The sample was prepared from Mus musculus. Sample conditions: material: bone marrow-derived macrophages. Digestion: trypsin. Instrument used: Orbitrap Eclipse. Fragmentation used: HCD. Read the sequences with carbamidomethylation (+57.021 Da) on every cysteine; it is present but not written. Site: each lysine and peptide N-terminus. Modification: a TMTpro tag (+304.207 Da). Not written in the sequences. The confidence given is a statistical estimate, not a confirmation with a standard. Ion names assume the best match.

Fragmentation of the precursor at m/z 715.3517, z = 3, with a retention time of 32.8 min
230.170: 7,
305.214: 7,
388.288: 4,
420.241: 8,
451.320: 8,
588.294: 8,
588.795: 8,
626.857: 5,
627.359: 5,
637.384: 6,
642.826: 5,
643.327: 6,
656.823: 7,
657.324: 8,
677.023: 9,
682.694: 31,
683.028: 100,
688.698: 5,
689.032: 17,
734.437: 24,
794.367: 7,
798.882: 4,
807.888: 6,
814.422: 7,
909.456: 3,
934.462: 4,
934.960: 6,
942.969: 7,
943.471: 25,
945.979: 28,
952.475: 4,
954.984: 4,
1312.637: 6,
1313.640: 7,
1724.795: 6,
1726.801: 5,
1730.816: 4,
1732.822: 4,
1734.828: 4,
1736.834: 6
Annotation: precursor-H3PO4+++ at 682.694 | y4+ at 734.437 | y8-H2O++ at 588.795 | b8-H3PO4++ at 588.294 | b9-H3PO4++ iso1 at 657.324 | b1+ at 420.241 | y1+ at 451.320 | cleaved tag at 305.214 | b4+ at 794.367 | b9-H3PO4++ at 656.823 | b9-H3PO4+ iso1 at 1313.640 | b9-H3PO4+ at 1312.637 | y3+ at 637.384 | y9-H3PO4++ iso1 at 627.359 | y9-H3PO4++ at 626.857
Best candidate: DCVDRGVS[Phospho]HPGEK (0.99)
Modifications: phosphorylation on S8 | Monoisotopic mass: 2143.0378 Da | Error: -2.1 ppm | Bond coverage: 5 of 12 | Source protein: Leucine-rich repeat flightless-interacting protein 1 (Lrrfip1, Q3UZ39) | Species: Mus musculus